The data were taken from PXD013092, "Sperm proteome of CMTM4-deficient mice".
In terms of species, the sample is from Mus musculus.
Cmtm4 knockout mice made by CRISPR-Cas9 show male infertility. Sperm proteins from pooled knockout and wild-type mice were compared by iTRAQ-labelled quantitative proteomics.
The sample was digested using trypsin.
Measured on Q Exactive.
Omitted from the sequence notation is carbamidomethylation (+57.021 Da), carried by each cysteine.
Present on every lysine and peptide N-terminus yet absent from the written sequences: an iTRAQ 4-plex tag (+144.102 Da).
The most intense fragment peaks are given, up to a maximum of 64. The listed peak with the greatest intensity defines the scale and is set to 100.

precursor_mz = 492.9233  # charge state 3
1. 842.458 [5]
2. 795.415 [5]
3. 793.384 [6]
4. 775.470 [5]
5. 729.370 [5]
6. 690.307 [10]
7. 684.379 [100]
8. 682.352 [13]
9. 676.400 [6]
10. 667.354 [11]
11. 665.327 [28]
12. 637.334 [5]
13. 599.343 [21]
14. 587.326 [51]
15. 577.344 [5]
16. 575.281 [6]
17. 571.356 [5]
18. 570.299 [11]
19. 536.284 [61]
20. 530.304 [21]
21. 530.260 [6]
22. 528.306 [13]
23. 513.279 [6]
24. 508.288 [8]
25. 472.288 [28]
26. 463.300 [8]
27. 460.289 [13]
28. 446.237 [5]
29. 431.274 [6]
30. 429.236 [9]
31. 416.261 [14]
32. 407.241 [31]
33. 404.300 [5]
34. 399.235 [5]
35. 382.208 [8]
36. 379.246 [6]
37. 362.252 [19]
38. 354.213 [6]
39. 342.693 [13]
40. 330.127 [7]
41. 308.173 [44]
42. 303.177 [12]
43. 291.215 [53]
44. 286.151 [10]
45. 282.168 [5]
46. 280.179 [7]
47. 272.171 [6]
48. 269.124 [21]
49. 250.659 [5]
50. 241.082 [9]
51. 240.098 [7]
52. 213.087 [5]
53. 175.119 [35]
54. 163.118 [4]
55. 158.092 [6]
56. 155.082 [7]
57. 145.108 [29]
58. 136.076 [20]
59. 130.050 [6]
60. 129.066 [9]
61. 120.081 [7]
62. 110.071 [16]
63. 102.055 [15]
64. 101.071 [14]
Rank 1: YVEEQPGNLQR
Probability: 99%
Calculated monoisotopic mass: 1475.7490 Da; Mass error: -0.7 ppm; Intensity explained: 64%; Bond coverage: 10 of 10; From protein: MICOS complex subunit Mic27 (Apool, Q78IK4); Protein's organism: Mus musculus; Neutral mass: 1475.748 Da; Stretches of unproven order: none
Interpreted peaks: 101.071 is Imm-Q | 102.055 is Imm-E | 136.076 is Imm-Y | 145.108 is tag ion | 155.082 is int PG | 158.092 is y1-NH3 | 175.119 is y1 | 269.124 is int PGN | 280.179 is a1 | 286.151 is y2-NH3 | 303.177 is y2 | 308.173 is b1 | 342.693 is y6++ | 379.246 is a2 | 382.208 is int PGNL | 399.235 is y3-NH3 | 407.241 is b2 | 416.261 is y3 | 508.288 is a3 | 513.279 is y4-NH3 | 530.304 is y4 | 536.284 is b3 | 570.299 is y5-NH3 | 587.326 is y5 | 637.334 is a4 | 665.327 is b4 | 667.354 is y6-NH3 | 684.379 is y6 | 793.384 is b5 | 795.415 is y7-NH3